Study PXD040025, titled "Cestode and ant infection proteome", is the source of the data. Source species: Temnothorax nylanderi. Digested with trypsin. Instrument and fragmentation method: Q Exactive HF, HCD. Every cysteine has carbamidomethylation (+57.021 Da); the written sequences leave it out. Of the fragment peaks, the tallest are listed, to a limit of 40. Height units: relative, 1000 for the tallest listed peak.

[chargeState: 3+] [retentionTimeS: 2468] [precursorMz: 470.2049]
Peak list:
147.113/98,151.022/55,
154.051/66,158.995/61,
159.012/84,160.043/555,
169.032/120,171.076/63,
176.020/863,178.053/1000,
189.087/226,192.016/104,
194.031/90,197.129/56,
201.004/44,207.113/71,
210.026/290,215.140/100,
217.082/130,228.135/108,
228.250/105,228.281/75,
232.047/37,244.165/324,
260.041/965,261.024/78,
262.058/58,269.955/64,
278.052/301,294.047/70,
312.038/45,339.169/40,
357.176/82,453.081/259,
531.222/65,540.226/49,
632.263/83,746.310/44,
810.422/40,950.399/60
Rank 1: SELEGFNHGCMK (90%)
Modifications: only the fixed ones; Formula: C58H89N17O20S2; Cleavages seen: 6 of 11; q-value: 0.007; Precursor neutral mass: 1407.593 Da
Assignments:
- 147.113: y1
- 189.087: a2
- 217.082: b2
- 531.222: y9-H2O 2+
- 540.226: y9 2+
- 632.263: y5
- 746.310: y6
- 950.399: y8